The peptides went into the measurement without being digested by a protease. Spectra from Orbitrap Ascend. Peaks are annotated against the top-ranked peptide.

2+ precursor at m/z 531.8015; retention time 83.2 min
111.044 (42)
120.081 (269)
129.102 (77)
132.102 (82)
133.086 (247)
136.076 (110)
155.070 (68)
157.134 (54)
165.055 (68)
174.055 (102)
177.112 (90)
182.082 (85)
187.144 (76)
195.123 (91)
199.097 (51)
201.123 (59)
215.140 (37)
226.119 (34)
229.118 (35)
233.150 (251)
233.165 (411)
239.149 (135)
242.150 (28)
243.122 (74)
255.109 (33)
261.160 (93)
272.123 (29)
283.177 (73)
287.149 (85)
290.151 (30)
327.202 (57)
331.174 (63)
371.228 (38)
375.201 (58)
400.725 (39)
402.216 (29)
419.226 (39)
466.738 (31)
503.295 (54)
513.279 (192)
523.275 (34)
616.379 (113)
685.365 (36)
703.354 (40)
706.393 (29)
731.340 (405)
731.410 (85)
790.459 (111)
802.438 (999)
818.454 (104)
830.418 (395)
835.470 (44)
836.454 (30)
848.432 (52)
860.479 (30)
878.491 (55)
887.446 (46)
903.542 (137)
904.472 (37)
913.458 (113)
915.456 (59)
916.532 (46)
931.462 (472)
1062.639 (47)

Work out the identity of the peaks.
132.102 → y1
233.150 → y2
503.295 → y4
616.379 → y5
731.410 → y6
802.438 → y7
261.160 → b2
215.140 → y2-H2O
233.165 → a2
120.081 → imm F

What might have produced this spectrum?
FLADLNRTL
Chance of being right: 0.99
Other contenders: none found

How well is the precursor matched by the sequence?
The error is +1.4 ppm, given a calculated m/z of 531.8007.